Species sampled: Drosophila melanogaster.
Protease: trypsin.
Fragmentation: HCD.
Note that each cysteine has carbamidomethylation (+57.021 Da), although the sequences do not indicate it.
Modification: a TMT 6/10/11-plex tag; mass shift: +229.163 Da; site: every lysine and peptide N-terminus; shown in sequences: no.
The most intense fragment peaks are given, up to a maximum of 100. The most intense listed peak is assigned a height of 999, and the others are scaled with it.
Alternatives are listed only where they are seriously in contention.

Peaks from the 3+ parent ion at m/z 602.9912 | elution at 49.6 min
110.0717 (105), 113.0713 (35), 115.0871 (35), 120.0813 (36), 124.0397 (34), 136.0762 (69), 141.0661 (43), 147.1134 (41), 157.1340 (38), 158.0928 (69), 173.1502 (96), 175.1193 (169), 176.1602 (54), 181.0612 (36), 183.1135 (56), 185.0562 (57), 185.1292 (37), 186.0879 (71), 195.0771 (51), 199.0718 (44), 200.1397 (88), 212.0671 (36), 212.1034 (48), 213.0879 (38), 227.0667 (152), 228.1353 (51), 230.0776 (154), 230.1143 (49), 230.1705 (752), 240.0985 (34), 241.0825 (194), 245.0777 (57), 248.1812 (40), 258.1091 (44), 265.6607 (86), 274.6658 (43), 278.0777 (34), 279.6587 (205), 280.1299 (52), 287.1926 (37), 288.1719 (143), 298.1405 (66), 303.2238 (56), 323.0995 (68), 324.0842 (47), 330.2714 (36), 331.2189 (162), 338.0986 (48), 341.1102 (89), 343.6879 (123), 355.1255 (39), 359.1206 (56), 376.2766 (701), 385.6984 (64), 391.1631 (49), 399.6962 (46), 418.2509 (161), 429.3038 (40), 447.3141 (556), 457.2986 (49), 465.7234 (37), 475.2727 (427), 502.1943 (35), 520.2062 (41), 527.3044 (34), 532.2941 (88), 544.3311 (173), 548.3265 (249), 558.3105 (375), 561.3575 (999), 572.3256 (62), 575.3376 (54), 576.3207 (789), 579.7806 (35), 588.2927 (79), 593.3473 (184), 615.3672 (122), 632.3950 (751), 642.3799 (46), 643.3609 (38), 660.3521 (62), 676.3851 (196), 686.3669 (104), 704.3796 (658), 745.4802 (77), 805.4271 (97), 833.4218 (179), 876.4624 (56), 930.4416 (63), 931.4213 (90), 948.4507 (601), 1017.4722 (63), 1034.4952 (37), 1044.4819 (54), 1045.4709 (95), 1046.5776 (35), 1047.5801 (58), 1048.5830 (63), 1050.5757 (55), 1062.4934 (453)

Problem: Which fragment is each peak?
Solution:
- 157.1340: internal LA-CO
- 158.0928: internal AN-CO
- 185.1292: internal LA
- 186.0879: internal AN
- 200.1397: internal NL-CO
- 212.1034: internal TQ-H2O
- 227.0667: internal ED-H2O
- 228.1353: internal NL
- 230.0776: internal DN
- 230.1143: internal TQ
- 230.1705: tag ion
- 240.0985: internal QE-H2O
- 245.0777: internal ED
- 258.1091: internal QE
- 303.2238: a1+
- 331.2189: b1+
- 341.1102: internal EDN-H2O
- 359.1206: internal EDN
- 376.2766: y1+
- 418.2509: b2+
- 429.3038: y2-H2O+
- 447.3141: y2+
- 475.2727: b3+
- 544.3311: y3-NH3+
- 548.3265: a4+
- 558.3105: b4-H2O+
- 561.3575: y3+
- 576.3207: b4+
- 615.3672: y4-NH3+
- 632.3950: y4+
- 676.3851: a5+
- 686.3669: b5-H2O+
- 704.3796: b5+
- 745.4802: y5+
- 805.4271: a6+
- 833.4218: b6+
- 930.4416: b7-H2O+
- 931.4213: b7-NH3+
- 948.4507: b7+
- 1034.4952: a8+
- 1044.4819: b8-H2O+
- 1045.4709: b8-NH3+
- 1062.4934: b8+

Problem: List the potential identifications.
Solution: TSGTQEDNLANAK, almost certain, 99%

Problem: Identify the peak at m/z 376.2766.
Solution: Ion: y1+. m/z: 376.2766. Corresponds to the last residue (K), charge 1+.

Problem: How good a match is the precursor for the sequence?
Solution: Calc. m/z 602.9914, error -0.4 ppm.

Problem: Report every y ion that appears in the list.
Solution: y1, y2, y3, y4 and y5.